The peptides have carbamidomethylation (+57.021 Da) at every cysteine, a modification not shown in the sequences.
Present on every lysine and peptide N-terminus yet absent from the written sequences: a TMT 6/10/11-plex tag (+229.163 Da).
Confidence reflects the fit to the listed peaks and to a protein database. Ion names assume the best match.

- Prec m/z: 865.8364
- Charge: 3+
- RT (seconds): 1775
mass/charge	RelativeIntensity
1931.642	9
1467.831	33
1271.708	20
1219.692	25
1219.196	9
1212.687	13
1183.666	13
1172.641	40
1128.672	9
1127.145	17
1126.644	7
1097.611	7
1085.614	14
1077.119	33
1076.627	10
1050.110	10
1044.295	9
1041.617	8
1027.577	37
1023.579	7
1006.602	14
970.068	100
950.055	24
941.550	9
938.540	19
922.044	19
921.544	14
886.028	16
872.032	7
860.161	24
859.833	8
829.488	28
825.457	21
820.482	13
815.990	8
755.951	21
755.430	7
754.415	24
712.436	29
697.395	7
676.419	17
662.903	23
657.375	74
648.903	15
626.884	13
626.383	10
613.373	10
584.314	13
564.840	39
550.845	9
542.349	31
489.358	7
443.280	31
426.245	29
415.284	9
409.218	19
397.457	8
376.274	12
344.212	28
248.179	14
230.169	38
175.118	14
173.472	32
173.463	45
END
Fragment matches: y1 (175.12), tag ion (230.17), b1 (344.21), y4-NH3 (409.22), a2 (415.28), y4 (426.25), b2 (443.28), b3 (542.35), b7++ (564.84), y6 (584.31), b8++ (613.37), b4 (657.38), b9++ (662.90), y7 (697.40), b10++ (712.44), y8 (754.42), b11++ (755.95), b12-H2O++ (820.48), y9 (825.46), b12++ (829.49), precursor-H2O+++ (859.83), precursor-NH3+++ (860.16), b13++ (886.03), b14++ (921.54), b14++ isotope (922.04), y10 (938.54), y17++ (941.55), b15++ (950.06), y18++ (970.07), b16++ (1006.60), y19++ (1027.58), b17++ (1050.11), b18-H2O++ (1076.63), y20++ (1077.12), y11 (1085.61), y21++ (1126.64), y21++ isotope (1127.15), b7 (1128.67), y12 (1172.64), y13 (1271.71), y15 (1467.83)
Match: NVVN[Deamidated]GGKPVVSFIAGISAPPGR, 99%
Modifications: deamidation on N4 | Formula: C112[13C]8H197N29[15N]2O32 | Matched intensity: 76% | Cleavages seen: 18 of 21 | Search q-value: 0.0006 | Protein's organism: Chaetomium thermophilum | Neutral mass: 2594.487 Da | Order taken from the database: G6-K7, P19-G21

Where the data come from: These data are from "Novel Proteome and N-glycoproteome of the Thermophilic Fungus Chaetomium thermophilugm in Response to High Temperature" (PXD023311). Derived from Thermochaetoides thermophila. Peptides were generated by digestion with trypsin. Tandem mass spectra were obtained on Q Exactive Plus by means of HCD fragmentation.